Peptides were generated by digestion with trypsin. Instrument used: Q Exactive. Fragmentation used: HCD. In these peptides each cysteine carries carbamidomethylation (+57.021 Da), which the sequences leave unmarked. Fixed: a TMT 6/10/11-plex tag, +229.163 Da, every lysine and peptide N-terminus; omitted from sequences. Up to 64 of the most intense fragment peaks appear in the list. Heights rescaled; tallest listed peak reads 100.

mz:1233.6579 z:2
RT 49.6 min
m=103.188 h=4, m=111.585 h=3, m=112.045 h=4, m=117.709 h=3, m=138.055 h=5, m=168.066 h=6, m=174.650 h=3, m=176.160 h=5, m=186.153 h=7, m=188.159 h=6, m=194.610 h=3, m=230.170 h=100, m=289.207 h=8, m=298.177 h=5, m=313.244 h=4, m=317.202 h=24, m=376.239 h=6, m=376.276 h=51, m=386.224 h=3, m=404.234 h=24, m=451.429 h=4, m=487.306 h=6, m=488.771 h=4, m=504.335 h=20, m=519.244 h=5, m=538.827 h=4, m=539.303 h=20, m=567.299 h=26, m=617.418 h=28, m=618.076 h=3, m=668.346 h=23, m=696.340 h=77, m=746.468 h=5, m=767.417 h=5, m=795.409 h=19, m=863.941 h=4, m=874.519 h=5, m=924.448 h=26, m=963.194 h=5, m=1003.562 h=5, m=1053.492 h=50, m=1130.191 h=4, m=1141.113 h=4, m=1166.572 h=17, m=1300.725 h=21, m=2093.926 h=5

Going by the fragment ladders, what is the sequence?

Precursor neutral mass is 2465.301 Da (m/z 1233.6579, charge state 2+).

y ladder, starting at 19.018 for water plus a proton, read from the C-terminus:
y1 376.276: +357.258 = K(+229.16)
y2 504.335: +128.059 = Q
y3 617.418: +113.083 = L/I
y5 874.519: +257.101 = a gap (could be A + W, or C(+57.02) + P, or E + Q, in either order)
y6 1003.562: +129.043 = E
y 1300.725: +297.163 = unidentified residues
Gap between the last y ion and the whole peptide (MH+): 1165.58 = unidentified residues

For the b series, read from the N-terminus and start from a proton (1.007):
b1 317.202: +316.195 = S with the terminal +229.16
b2 404.234: +87.032 = S
b3 567.299: +163.065 = Y
b4 696.340: +129.041 = E
b5 795.409: +99.069 = V
b6 924.448: +129.039 = E
b7 1053.492: +129.044 = E
b8 1166.572: +113.080 = L/I

That gives SSYEVEEL<gap 297.163>E<gap 257.101>LQK; these steps do not settle the rest. L = Leu or Ile.

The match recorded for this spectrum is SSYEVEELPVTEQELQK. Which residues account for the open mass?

297.163 = PVT (calculated 297.169)
257.101 = QE (calculated 257.101)
The whole peptide comes to 2465.294 Da, against 2465.301 measured.

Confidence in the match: very high, 99%
Fragment matches:
230.170  tag ion
289.207  a1
298.177  PVT internal
317.202  b1
376.239  a2
376.276  y1
386.224  b2-H2O
404.234  b2
487.306  y2-NH3
504.335  y2
539.303  a3
567.299  b3
617.418  y3
668.346  a4
696.340  b4
767.417  a5
795.409  b5
874.519  y5
924.448  b6
1003.562  y6
1053.492  b7
1166.572  b8
1300.725  y9